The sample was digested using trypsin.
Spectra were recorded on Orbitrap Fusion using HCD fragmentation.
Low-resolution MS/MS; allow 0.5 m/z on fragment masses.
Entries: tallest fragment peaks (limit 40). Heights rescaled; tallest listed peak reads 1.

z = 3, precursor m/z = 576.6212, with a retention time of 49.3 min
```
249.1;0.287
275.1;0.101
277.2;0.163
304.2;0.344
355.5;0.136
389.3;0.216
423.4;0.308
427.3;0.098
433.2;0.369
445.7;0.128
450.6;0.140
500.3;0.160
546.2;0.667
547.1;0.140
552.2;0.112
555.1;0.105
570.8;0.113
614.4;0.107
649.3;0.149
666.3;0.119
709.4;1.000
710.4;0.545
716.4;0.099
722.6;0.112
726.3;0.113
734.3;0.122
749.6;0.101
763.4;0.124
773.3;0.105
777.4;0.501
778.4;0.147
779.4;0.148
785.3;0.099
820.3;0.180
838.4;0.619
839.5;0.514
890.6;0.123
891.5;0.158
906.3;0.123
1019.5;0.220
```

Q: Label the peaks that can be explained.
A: 304.2 (y2) | 433.2 (y3) | 546.2 (y4) | 709.4 (y5) | 355.5 (y5 2+) | 838.4 (y6) | 726.3 (y11 2+) | 277.2 (b2) | 649.3 (b5) | 389.3 (b6 2+) | 890.6 (b7) | 445.7 (b7 2+) | 1019.5 (b8) | 777.4 (b6 or b12 2+) | 570.8 (parent-H2O 3+) | 547.1 (y4 13C) | 710.4 (y5 13C)

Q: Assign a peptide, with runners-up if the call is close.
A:
#1 YLKEDQLEYLEER (prob. 99%)